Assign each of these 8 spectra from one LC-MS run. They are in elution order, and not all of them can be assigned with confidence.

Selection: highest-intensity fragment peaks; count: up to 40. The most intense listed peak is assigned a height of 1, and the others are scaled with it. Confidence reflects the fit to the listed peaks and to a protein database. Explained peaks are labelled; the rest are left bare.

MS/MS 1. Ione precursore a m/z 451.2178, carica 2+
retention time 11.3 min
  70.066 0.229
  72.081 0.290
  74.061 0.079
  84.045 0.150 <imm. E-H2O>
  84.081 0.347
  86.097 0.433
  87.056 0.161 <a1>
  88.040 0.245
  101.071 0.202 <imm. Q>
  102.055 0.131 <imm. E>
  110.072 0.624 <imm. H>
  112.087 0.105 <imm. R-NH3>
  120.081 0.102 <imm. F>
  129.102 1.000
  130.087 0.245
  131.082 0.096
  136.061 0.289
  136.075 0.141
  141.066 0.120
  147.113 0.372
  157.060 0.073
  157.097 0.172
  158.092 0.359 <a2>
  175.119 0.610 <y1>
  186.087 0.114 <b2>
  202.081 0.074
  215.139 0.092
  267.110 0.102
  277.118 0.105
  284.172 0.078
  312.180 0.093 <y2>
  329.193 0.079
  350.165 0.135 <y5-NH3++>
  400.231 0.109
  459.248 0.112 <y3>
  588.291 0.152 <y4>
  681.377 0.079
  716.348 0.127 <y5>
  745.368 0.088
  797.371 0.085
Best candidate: NAQEFHR [0.99]
PTMs: none
Molecular formula: C38H56N14O12
Order taken from the database: N1-A2

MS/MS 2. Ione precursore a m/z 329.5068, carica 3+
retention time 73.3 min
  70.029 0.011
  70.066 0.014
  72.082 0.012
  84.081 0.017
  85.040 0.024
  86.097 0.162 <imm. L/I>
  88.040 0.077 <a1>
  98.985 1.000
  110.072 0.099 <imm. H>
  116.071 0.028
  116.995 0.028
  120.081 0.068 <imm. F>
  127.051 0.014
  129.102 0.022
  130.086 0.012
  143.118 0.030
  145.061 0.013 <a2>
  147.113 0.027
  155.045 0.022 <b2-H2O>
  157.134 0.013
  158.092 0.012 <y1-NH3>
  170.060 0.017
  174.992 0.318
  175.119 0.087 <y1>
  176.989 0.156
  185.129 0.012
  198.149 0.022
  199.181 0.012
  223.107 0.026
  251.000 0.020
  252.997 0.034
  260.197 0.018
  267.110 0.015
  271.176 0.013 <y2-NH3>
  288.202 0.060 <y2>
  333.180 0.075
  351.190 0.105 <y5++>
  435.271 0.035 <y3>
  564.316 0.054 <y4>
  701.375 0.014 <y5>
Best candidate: DGIHEFLR [0.99]
PTMs: none
Molecular formula: C44H67N13O13
Order taken from the database: D1-I3

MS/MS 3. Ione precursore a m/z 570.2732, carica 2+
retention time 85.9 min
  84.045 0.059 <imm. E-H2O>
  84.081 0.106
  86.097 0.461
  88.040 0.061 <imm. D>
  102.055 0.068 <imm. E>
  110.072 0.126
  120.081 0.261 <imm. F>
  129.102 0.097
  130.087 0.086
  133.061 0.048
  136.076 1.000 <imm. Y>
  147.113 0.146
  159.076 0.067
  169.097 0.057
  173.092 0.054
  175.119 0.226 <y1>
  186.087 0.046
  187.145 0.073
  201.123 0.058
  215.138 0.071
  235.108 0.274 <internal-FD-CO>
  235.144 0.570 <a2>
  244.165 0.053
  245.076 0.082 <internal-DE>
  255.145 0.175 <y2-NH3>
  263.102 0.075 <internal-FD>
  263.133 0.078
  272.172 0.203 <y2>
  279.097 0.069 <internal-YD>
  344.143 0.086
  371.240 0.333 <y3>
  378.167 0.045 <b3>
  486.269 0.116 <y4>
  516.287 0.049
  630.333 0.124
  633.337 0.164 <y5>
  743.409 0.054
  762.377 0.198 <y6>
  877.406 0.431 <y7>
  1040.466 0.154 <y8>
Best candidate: VYDEFDVPR [0.99]
PTMs: none
Molecular formula: C52H74N12O17
Order taken from the database: none

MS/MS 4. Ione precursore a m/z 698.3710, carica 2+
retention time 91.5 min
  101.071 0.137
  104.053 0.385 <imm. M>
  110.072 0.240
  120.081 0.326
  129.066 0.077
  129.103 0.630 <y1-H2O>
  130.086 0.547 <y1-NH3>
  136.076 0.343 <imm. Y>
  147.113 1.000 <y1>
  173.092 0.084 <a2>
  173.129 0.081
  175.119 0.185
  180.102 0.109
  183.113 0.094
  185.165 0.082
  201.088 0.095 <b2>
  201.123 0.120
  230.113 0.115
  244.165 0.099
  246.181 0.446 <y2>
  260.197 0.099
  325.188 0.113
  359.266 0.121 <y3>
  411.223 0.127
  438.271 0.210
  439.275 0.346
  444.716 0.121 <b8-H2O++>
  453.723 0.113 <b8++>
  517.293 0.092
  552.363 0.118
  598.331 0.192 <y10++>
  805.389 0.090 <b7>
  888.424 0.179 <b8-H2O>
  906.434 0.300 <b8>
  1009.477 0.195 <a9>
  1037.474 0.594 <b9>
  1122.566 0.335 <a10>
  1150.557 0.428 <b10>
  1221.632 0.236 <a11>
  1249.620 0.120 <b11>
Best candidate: AEYRDGLTMLVK [0.99]
PTMs: none
Molecular formula: C61H102N16O19S
Order taken from the database: A1-E2, Y3-L7

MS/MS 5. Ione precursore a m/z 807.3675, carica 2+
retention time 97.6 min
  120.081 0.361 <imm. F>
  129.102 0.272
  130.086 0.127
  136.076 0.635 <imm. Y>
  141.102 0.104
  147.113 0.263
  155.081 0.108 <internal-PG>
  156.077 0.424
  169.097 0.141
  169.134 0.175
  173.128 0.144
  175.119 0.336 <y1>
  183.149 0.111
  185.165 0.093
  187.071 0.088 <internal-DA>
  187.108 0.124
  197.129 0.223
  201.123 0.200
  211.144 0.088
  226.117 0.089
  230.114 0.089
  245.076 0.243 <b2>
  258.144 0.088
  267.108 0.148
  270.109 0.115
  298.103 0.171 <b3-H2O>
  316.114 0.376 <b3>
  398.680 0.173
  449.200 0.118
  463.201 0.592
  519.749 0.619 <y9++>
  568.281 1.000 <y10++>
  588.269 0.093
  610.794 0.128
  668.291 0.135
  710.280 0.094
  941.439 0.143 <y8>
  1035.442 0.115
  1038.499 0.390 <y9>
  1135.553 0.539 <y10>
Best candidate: EDAYPPGFEQGTFR [0.90]
PTMs: none
Molecular formula: C73H100N18O24
Order taken from the database: E1-D2, G7-F13

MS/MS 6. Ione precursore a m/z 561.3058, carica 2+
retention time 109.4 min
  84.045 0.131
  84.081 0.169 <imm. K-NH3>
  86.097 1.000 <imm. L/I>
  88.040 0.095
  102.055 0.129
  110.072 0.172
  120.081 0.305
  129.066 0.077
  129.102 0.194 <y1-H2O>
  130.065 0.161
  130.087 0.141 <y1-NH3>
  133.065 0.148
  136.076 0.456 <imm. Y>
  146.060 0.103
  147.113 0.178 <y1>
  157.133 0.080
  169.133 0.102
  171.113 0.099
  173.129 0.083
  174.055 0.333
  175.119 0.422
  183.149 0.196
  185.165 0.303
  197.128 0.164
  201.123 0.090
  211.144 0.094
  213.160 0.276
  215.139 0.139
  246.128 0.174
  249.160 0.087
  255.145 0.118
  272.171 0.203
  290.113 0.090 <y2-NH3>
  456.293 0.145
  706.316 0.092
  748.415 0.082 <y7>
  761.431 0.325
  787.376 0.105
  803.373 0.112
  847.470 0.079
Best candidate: YPLALSLGC(+57.02)K [0.60]

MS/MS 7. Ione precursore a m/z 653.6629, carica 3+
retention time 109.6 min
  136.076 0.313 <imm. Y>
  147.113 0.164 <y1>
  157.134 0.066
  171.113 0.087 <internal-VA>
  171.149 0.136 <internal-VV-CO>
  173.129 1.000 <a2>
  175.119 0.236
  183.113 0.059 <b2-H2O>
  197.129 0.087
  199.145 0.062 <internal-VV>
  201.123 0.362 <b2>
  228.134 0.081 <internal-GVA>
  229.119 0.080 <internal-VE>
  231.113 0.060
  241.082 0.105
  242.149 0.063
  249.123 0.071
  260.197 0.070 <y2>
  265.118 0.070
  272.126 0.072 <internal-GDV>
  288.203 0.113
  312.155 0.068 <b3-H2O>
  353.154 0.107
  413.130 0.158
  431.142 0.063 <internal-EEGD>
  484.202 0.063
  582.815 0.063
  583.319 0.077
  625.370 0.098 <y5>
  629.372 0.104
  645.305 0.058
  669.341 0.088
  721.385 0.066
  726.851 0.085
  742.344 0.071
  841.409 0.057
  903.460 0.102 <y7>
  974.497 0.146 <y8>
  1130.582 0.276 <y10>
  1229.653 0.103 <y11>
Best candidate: TVEEGDVVGVAYDHVELK [0.90]
PTMs: none
Molecular formula: C86H135N21O31
Order taken from the database: T1-V2, E3-V7, G9-V10, Y12-D13, H14-E16

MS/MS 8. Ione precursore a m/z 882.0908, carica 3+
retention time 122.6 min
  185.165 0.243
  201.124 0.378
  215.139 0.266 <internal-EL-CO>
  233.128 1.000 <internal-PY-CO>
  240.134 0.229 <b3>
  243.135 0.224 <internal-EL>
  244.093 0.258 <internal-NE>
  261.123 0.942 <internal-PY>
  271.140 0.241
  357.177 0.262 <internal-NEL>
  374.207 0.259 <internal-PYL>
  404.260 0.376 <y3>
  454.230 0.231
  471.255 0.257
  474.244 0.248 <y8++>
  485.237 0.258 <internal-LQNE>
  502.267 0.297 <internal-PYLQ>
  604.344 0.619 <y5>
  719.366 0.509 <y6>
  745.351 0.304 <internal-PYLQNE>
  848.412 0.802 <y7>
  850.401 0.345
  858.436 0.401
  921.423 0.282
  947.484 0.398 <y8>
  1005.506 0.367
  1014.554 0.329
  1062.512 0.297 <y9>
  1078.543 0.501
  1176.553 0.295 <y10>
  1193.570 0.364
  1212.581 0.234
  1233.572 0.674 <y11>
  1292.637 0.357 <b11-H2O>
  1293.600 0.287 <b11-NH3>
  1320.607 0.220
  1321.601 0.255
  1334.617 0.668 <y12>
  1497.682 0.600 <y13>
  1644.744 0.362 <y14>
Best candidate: AAPYLQNELFYTGNDVEDAETRK [0.99]
PTMs: none
Molecular formula: C116H174N30O41
Order taken from the database: A1-P3, Y4-L9, A19-E20, T21-K23

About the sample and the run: Species in the dataset: Caenorhabditis elegans and Homo sapiens. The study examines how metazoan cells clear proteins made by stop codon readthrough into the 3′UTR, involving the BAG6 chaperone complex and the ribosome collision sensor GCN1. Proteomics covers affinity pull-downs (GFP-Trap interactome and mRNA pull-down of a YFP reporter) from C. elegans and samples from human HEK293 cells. Protease used: trypsin. Fragmentation was carried out by HCD, with Q Exactive HF as the instrument.